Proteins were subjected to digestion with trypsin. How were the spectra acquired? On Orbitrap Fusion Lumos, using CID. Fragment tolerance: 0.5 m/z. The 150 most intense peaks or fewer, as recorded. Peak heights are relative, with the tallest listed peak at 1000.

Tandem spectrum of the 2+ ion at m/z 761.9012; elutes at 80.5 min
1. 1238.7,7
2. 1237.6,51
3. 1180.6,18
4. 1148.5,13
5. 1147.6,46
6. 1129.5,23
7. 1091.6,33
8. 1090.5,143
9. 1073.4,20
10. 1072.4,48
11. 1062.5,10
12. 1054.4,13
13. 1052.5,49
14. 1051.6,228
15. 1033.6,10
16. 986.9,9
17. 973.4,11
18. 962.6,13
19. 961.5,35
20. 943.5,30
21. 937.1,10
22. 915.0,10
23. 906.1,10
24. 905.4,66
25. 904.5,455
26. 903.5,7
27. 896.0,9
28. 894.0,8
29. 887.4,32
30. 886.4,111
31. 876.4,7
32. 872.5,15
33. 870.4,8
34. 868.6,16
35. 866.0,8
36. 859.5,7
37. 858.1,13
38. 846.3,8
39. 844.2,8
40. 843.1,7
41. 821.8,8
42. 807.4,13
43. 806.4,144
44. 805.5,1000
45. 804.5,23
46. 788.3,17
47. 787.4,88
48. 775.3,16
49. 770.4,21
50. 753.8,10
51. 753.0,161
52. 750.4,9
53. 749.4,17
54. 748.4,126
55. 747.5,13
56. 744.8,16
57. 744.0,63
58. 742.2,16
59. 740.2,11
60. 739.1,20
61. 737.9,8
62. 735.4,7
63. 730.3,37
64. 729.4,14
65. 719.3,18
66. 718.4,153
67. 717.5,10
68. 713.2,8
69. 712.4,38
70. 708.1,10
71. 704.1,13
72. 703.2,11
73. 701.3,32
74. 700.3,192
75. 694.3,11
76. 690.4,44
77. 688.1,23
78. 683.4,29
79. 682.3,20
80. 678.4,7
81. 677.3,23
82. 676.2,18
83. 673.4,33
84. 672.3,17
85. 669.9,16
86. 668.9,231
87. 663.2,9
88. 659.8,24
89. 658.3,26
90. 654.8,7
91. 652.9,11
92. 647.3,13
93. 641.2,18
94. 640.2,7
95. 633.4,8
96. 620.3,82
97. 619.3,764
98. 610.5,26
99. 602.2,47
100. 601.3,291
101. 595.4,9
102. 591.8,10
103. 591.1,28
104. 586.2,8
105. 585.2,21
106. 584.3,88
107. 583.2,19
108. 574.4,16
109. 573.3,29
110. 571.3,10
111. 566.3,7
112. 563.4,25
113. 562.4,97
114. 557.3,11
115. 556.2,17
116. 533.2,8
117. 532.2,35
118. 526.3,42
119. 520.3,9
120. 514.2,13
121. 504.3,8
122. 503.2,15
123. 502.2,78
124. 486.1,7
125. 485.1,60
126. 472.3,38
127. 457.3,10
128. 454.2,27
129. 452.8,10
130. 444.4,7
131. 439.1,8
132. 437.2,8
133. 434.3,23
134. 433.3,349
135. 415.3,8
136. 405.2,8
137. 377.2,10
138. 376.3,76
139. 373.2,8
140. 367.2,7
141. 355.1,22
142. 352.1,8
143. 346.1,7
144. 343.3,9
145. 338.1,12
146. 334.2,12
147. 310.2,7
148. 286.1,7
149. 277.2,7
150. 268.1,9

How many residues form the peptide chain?
Residue count: 13.

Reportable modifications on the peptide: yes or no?
Yes, record a TMT 6/10/11-plex tag on K13.

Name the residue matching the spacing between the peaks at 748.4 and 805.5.
The interval measures 57.1 and matches glycine (G), residue mass 57.0.

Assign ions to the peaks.
y1 +K[+229.1629]	376.3
y2 +G	433.3
y3 +E	562.4
y5 +EG	748.4
y6 +G	805.5
y7 +V	904.5
y8 +F	1051.6
y8^2	526.3
y10 +GE	1237.6
y11^2 +V	668.9
y12^2 +S	712.4
b5	472.3
b7 +FV	718.4
b10 +GEG	961.5
b11 +E	1090.5
b12 +G	1147.6
y5-H2O	730.3
y6-H2O	787.4
b5-H2O	454.2
b6-H2O	601.3
b7-H2O	700.3
b9-H2O	886.4
b10-H2O	943.5
b11-H2O	1072.4
b12-H2O	1129.5
a7	690.4
b6 or y4	619.3
p-H2O^2	753.0
y1 iso1	377.2
y2 iso1	434.3
y3 iso1	563.4
b7-H2O iso1	701.3
b7 iso1	719.3
y5 iso1	749.4
y6-H2O iso1	788.3
y6 iso1	806.4
y7 iso1	905.4
b10 iso1	962.6
y8 iso1	1052.5
b11-H2O iso1	1073.4
b11 iso1	1091.6
b12 iso1	1148.5
y10 iso1	1238.7

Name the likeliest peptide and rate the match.
* VSVGEFVGEGEGK[+229.1629] [high]

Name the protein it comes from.
Double-stranded RNA-binding protein Staufen homolog 1 (STAU1, O95793), residues 220 to 232.